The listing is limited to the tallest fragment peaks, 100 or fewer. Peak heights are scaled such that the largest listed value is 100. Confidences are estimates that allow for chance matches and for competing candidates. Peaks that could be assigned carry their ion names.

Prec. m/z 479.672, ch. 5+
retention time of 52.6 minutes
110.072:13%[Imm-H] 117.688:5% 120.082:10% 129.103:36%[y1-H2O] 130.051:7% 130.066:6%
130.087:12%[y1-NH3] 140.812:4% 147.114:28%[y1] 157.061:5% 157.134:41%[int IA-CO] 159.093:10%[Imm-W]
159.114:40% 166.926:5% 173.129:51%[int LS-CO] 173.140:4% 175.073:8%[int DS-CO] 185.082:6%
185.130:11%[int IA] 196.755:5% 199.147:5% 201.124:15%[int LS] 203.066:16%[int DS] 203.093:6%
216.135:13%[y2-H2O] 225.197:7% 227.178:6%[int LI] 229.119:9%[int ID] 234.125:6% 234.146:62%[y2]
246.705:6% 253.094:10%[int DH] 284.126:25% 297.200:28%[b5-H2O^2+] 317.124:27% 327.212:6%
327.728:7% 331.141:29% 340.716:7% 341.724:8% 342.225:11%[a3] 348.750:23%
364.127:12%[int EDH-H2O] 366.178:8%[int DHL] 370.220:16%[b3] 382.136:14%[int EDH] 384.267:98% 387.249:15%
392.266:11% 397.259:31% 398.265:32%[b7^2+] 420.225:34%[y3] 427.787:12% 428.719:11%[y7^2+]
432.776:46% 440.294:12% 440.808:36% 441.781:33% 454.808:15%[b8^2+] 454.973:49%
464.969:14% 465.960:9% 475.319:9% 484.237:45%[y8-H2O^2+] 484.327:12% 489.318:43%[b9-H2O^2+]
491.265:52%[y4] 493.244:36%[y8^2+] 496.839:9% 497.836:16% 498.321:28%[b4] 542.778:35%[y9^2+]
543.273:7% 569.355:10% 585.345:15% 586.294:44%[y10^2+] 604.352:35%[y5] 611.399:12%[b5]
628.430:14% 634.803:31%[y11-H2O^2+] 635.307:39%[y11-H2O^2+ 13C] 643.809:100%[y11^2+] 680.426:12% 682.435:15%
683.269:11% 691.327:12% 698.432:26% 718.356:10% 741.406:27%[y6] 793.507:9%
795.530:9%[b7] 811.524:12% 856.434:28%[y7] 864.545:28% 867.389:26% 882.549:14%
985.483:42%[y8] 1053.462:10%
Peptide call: RNVKLIALSIDSVEDHLAWSK
Certainty: confident
Modified residues: none
Formula: C107H176N30O32
Monoisotopic mass: 2393.3067 Da
Backbone bonds with an ion: 16 of 20
Protein: Peroxiredoxin-6 (PRDX6, P30041)
Protein's organism: Homo sapiens

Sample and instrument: The sample comes from Homo sapiens. Proteolysis: trypsin. For these spectra the fragmentation method was HCD.